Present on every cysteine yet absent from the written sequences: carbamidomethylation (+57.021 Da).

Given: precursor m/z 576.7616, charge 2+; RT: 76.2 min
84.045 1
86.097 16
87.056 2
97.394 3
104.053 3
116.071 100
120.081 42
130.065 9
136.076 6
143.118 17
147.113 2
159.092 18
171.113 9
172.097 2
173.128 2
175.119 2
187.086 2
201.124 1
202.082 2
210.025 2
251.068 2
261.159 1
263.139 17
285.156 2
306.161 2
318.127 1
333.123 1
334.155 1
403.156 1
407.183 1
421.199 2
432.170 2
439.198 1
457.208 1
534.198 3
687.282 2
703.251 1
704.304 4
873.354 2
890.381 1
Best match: AVNSSNMWFP, 99%
Modifications: none
Monoisotopic mass: 1151.5070 Da
Matched intensity: 80%
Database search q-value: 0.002
From protein: Uncharacterized protein (PLOB_00044627, A0ABN8PKS5)
Protein positions: 79-88
Observed mass: 1151.509 Da
Specificity: one end was not made by the enzyme
Residues the ladder does not order: A1-V2, S4-M7
Fragment ions: 87.056 [immonium N] | 104.053 [immonium M] | 116.071 [y1] | 120.081 [immonium F] | 143.118 [a2] | 159.092 [immonium W] | 171.113 [b2] | 202.082 [int(NS)] | 263.139 [y2] | 285.156 [b3] | 306.161 [int(WF-CO)] | 318.127 [int(MW)] | 333.123 [int(SNM)] | 334.155 [int(WF)] | 403.156 [int(NSSN)] | 432.170 [int(NMW)] | 687.282 [b7-NH3] | 704.304 [b7] | 873.354 [b8-NH3] | 890.381 [b8]

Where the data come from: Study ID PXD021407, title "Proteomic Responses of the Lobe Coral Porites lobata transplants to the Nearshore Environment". Sample species: Porites lobata. Experimental condition: material: coral fragment; extract: host S9 post-mitochondrial protein fraction, tryptic digest. Proteolysis: trypsin. MS/MS on Q Exactive, fragmentation by HCD.